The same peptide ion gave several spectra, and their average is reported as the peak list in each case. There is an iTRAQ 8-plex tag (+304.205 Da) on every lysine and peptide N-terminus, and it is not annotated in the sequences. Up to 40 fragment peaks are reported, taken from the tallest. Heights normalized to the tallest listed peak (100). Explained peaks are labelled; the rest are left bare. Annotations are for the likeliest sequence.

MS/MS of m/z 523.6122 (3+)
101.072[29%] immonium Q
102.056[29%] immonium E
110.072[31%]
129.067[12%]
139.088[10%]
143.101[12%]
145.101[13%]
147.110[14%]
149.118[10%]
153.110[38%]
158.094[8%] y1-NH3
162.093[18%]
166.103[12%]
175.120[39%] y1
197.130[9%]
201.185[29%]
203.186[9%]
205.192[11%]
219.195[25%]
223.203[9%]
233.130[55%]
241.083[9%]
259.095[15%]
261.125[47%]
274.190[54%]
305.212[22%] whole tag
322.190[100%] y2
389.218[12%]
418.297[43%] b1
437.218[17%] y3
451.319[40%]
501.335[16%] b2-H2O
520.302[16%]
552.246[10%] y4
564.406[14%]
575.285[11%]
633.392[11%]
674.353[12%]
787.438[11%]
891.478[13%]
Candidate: LTQEQLDN[Deamidated]FR (confidence 0.99)
Modifications: deamidation on N8; Calculated mass: 1567.8149 Da; Matched intensity: 35%; Backbone bonds with an ion: 5 of 9; Source protein: Pyruvate dehydrogenase E1 component (aceE, P0AFG8); Location: 158-167; Organism: Escherichia coli; Residues whose order the peaks leave open: T2-L6

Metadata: Derived from Escherichia coli. Fragmentation technique: HCD.